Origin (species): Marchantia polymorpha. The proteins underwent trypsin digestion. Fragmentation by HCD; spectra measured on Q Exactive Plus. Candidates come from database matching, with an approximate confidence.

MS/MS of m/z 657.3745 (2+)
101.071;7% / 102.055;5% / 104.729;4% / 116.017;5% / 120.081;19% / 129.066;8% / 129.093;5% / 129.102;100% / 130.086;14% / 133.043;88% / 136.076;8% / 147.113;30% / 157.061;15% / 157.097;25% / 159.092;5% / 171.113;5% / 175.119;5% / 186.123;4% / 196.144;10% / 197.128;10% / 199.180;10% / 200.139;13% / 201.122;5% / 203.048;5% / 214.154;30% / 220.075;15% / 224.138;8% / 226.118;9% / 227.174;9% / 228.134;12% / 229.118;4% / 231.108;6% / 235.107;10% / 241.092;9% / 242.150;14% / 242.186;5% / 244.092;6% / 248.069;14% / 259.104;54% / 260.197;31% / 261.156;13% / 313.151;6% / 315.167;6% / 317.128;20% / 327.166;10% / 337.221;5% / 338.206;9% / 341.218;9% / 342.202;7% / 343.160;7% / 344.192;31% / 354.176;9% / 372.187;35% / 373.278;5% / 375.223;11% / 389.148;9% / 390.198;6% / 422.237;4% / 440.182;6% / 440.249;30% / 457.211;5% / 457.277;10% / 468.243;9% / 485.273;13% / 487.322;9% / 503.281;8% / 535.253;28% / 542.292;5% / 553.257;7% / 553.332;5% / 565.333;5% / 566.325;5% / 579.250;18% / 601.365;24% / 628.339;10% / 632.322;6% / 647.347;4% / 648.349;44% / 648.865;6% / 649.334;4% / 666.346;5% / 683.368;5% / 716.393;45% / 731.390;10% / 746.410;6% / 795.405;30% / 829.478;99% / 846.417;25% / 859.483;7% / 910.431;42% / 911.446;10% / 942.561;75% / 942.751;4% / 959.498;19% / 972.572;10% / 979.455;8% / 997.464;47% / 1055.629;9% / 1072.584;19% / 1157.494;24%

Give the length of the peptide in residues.
Its length is 13 residues.

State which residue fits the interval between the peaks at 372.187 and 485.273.
Gap of 113.086 observed, consistent with residue mass 113.084 for leucine or isoleucine (L/I).

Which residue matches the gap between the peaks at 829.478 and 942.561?
The residue matching the gap of 113.083 is leucine or isoleucine (L/I), residue mass 113.084.

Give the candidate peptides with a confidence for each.
GSNLLLDNGGILK
Chance of being right: 99%
Could also be: none

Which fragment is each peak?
{"y1-H2O+": 129.10, "y8+": 829.48, "y9+": 942.56, "b3+": 259.10, "y7+": 716.39, "b4+": 372.19, "y2+": 260.20, "a4+": 344.19, "y1+": 147.11, "y6+": 601.37, "y1-NH3+": 130.09, "b5+": 485.27, "int(GGI)": 228.13, "a5+": 457.28, "int(NLL)": 341.22, "b5-NH3+": 468.24, "b3-H2O+": 241.09, "y5+": 487.32, "b4-H2O+": 354.18, "int(LDN)": 343.16, "int(LLD)": 342.20, "p-NH3++": 648.87, "a3+": 231.11, "int(SNL)": 315.17, "y3+": 373.28, "y2-H2O+": 242.19}